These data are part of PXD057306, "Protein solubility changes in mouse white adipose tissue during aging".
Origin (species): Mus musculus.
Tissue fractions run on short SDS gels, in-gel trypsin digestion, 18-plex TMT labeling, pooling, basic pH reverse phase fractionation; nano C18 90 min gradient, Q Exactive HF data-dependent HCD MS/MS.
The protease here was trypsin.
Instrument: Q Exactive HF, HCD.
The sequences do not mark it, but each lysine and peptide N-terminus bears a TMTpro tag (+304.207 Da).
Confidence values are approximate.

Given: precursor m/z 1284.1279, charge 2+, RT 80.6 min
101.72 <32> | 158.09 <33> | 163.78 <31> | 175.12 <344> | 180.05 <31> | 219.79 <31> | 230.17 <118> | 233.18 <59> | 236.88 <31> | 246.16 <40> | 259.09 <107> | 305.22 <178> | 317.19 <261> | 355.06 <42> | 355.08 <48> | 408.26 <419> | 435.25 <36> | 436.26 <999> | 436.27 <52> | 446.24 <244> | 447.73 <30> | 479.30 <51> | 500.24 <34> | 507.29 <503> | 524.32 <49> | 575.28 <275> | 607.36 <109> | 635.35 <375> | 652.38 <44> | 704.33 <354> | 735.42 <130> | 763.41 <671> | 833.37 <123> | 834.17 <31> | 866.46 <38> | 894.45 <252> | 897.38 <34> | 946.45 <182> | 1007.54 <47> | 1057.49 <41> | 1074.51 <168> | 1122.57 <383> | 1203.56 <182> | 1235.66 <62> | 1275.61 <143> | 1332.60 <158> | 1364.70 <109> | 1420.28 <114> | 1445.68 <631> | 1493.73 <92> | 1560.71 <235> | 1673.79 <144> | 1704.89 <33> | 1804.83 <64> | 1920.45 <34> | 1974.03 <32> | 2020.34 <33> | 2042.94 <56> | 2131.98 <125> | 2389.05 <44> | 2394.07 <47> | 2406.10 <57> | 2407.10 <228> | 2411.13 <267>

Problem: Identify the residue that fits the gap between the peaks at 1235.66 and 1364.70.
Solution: The difference is 129.04, which corresponds to glutamate (E), residue mass 129.04.

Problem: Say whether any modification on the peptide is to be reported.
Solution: The answer is no.

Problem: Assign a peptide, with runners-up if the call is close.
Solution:
- MAQQMLDLEEQLEEEEAAR 99%

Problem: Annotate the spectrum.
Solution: 436.26 = b1, 763.41 = b4, 1445.68 = y12, 507.29 = b2, 408.26 = a1, 1122.57 = b7, 635.35 = b3, 704.33 = y6, 175.12 = y1, 575.28 = y5, 317.19 = y3, 894.45 = b5, 446.24 = y4, 1560.71 = y13, 1203.56 = y10, 946.45 = y8, 305.22 = intact tag, 1074.51 = y9, 1332.60 = y11, 1673.79 = y14, 1275.61 = precursor-NH3^2+, 735.42 = a4, 2131.98 = y18, 833.37 = y7, 607.36 = a3, 1364.70 = b9, 259.09 = int(EE), 1493.73 = b10, 1804.83 = y15, 1235.66 = b8, 2042.94 = y17-H2O, 479.30 = a2, 1007.54 = b6, 1057.49 = y9-NH3, 246.16 = y2, 866.46 = a5, 500.24 = int(LEEQ), 158.09 = y1-NH3

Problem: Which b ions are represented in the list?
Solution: b1, b2, b3, b4, b5, b6, b7, b8, b9 and b10.

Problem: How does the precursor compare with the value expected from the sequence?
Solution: The expected m/z is 1284.1181, making the error +7.7 ppm.

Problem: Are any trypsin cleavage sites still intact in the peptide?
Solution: None present.